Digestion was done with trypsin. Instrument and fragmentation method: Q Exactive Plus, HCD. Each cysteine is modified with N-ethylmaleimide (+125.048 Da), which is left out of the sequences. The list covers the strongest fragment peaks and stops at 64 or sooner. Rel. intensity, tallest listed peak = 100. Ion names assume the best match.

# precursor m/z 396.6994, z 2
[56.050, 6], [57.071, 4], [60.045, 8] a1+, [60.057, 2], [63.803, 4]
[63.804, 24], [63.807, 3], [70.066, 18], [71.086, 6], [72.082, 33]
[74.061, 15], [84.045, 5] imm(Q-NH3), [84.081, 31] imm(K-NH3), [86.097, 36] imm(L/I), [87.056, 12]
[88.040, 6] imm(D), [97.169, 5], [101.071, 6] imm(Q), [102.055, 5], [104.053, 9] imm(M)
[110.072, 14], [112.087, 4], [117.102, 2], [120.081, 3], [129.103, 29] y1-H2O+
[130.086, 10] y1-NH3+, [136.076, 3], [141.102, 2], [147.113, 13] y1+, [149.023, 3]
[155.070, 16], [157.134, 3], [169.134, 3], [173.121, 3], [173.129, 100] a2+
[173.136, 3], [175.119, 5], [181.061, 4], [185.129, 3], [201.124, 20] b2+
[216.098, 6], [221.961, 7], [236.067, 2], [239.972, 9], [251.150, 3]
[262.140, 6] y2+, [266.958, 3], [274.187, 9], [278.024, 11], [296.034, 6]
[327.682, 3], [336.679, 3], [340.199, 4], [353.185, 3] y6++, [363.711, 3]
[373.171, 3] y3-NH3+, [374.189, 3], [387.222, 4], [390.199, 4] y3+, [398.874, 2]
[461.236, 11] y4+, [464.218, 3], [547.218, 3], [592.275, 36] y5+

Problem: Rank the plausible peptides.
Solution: SLMAQDK
Posterior probability: 0.99

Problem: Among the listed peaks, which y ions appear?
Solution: y1, y2, y3, y4, y5 and y6.